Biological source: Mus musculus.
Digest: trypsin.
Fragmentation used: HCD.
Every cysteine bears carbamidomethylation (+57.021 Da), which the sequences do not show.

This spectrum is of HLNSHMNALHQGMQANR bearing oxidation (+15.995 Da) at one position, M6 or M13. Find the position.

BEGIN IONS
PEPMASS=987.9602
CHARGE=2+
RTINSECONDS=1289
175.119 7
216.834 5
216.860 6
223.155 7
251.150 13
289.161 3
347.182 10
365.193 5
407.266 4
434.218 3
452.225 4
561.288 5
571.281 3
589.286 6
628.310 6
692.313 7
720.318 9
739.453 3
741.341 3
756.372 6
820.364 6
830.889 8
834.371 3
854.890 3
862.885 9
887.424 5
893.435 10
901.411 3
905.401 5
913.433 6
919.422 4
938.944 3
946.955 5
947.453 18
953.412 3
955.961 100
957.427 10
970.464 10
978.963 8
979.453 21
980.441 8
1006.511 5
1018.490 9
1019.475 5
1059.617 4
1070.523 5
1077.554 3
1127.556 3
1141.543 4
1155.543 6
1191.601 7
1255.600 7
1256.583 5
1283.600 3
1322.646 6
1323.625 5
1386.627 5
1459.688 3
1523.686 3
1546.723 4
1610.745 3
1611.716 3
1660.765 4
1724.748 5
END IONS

With the modification at M13, the peptide reads HLNSHMNALHQGM[Oxidation]QANR. Localization to M13 is in line with b6 at 720.318, y8 at 957.427 and b9 at 1018.490; localization to M6 is not.

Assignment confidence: 0.99
Fragment assignments:
955.961: p-CH4SO^2+
979.453: p-NH3^2+
251.150: b2
957.427: y8
893.435: y8-CH4SO
347.182: b3-H2O
862.885: y15^2+
1018.490: b9
720.318: b6
830.889: y15-CH4SO^2+
978.963: p-H2O^2+
692.313: y6
1191.601: y11-CH4SO
223.155: a2
175.119: y1
1255.600: y11
1155.543: b10
589.286: b5
628.310: y11^2+
820.364: y7
756.372: y7-CH4SO
1006.511: y9-CH4SO
1070.523: y9
905.401: b8
1386.627: y12
887.424: y16-CH4SO^2+
1323.625: b12-NH3
1724.748: y15
365.193: b3
561.288: a5
452.225: b4
1141.543: y10
919.422: y16^2+
1546.723: y14-CH4SO
1660.765: y15-CH4SO
1077.554: y10-CH4SO
834.371: b7
571.281: y10^2+
1610.745: y14
1459.688: y13-CH4SO
434.218: b4-H2O
1283.600: b11
1127.556: a10
1523.686: y13
289.161: y2